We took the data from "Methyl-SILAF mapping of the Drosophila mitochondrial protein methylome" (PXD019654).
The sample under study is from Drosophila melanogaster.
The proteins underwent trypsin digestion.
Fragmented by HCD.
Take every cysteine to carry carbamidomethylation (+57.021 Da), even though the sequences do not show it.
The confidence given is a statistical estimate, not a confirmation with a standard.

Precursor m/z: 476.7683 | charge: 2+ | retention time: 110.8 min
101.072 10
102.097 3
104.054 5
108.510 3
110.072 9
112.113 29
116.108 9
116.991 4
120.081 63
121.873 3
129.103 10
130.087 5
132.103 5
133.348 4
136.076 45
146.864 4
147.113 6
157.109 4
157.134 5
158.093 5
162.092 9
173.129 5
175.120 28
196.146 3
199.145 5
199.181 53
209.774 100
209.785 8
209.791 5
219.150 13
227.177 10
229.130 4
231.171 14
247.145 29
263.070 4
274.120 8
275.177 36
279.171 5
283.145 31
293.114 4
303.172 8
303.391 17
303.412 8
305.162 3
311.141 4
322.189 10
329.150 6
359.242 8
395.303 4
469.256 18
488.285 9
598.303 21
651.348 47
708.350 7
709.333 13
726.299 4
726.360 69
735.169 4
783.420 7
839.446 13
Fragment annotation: imm. Q = 101.072 | imm. F = 120.081 | y1-H2O = 157.109 | y1-NH3 = 158.093 | y1 = 175.120 | a2 = 199.181 | b2 = 227.177 | y2-NH3 = 305.162 | y2 = 322.189 | y3 = 469.256 | y4 = 598.303 | y5-H2O = 708.350 | y5-NH3 = 709.333 | y5 = 726.360 | y6 = 839.446
Match: LLQEFFR
Confidence: 99%
Could also be: none close
Modified residues: none
Formula: C46H69N11O11
Theoretical neutral mass: 951.5178 Da
Precursor error: +4.5 ppm
Explained intensity: 37%
Cleavages seen: 6 of 6
Termini: one end was not made by the enzyme
Order not fixed by the main ion series: none